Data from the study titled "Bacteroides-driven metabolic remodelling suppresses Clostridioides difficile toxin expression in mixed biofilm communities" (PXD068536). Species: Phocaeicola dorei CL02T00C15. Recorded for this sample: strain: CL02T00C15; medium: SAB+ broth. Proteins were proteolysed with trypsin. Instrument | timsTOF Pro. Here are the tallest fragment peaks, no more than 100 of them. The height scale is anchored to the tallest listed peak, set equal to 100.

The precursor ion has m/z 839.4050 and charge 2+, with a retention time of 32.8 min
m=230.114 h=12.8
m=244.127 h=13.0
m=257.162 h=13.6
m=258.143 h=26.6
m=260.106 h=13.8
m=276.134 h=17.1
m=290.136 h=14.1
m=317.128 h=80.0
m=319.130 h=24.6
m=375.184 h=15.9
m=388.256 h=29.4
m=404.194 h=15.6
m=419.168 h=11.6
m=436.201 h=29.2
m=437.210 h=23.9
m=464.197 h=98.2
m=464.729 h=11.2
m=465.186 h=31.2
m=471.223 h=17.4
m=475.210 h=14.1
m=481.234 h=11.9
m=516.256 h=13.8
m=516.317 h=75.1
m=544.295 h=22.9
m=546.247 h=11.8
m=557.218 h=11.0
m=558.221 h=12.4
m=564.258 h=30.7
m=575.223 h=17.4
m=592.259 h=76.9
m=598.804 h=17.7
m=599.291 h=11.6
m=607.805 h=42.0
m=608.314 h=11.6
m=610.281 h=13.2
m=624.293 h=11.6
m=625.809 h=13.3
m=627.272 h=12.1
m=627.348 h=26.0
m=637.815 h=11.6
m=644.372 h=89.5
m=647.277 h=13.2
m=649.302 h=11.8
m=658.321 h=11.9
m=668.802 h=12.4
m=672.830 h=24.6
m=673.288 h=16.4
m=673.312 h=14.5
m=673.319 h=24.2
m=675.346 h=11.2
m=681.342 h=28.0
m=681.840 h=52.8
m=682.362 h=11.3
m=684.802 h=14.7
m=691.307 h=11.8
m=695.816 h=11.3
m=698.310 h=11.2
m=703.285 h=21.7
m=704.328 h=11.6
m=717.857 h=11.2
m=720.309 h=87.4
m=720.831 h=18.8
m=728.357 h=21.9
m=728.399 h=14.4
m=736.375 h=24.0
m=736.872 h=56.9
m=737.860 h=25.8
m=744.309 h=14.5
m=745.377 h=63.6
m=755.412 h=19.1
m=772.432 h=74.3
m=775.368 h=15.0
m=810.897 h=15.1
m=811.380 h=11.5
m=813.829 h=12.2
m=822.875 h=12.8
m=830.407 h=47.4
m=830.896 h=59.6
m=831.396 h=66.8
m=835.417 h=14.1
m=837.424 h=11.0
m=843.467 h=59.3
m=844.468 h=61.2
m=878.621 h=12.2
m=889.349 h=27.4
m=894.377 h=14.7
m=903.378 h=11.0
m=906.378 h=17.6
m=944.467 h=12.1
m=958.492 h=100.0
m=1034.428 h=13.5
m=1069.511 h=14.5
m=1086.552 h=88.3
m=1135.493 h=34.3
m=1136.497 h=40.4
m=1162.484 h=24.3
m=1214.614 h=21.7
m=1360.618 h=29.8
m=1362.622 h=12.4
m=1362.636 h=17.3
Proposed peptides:
1) GMQFQQDAQQQLQK (confidence 99%)
PTMs: none | Precursor error: +0.8 ppm | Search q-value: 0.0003 | Neutral mass: 1676.795 Da | Stretches of unproven order: L12-K14
Explained peaks:
388.256  y3
516.317  y4
644.372  y5
772.432  y6
843.467  y7
958.492  y8
1086.552  y9
1214.614  y10
607.805  y10^2
681.342  y11^2
745.377  y12^2
810.897  y13^2
317.128  b3
464.197  b4
592.259  b5
720.309  b6
906.378  b8
1034.428  b9
1162.484  b10
257.162  y2-H2O
258.143  y2-NH3
627.348  y5-NH3
755.412  y6-NH3
1069.511  y9-NH3
598.804  y10-H2O^2
599.291  y10-NH3^2
672.830  y11-NH3^2
736.375  y12-H2O^2
736.872  y12-NH3^2
575.223  b5-NH3
703.285  b6-NH3
889.349  b8-NH3
436.201  a4
564.258  a5
830.407  precursor-H2O^2
830.896  precursor-NH3^2
260.106  int MQ
276.134  int QF
404.194  int QFQ
831.396  precursor-NH3^2 isotope
844.468  y7 isotope